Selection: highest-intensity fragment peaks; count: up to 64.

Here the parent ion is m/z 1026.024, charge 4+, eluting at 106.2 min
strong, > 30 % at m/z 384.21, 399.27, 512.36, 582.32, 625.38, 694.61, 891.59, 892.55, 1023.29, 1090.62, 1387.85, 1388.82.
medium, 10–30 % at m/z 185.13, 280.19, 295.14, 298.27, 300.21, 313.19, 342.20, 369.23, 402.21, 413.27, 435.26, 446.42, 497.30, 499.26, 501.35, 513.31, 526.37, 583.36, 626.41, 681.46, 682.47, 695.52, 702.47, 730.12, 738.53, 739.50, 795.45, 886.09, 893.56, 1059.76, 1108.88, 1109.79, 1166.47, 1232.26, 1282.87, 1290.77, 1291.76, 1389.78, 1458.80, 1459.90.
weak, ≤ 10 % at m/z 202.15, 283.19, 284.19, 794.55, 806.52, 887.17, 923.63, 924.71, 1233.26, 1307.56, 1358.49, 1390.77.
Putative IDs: {"IDLAVLLGKTPSTM[Oxidation]ENDSSNLDPSQAPSLAQPLVFSNSK": "confident"}
Mods: oxidation on M14
Elemental formula: C177H290N46O63S
Intensity explained: 60%
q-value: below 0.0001
Protein's organism: Homo sapiens
Residues whose order the peaks leave open: I1-L3, T10-L21, P23-Q25, S28-L29, A30-Q31, S36-K39
Fragment ions: [(342.20, "b3"), (413.27, "b4"), (435.26, "y4"), (446.42, "y8++"), (512.36, "b5"), (513.31, "b5 iso1"), (582.32, "y5"), (583.36, "y5 iso1"), (625.38, "b6"), (626.41, "b6 iso1"), (681.46, "y6"), (694.61, "y13++"), (730.12, "y14++"), (738.53, "b7"), (794.55, "y7"), (795.45, "b8"), (886.09, "y17++"), (891.59, "y8"), (892.55, "y8 iso1"), (923.63, "b9"), (1090.62, "y10"), (1108.88, "b21++"), (1166.47, "b22++"), (1290.77, "y12"), (1291.76, "b13-H2O or y37+++"), (1387.85, "y13"), (1388.82, "y13 iso1"), (1458.80, "y14"), (1459.90, "y14 iso1")]

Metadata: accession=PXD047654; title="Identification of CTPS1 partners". The sample was sourced from Homo sapiens. Sample details: strain: HEK293T; material: cells; extract: GFP-Trap immunoprecipitate, on-bead tryptic digest. Cleavage enzyme: trypsin. Mass spectrometer Orbitrap Fusion, fragmentation HCD. MS2 resolution: low (0.5 m/z tolerance).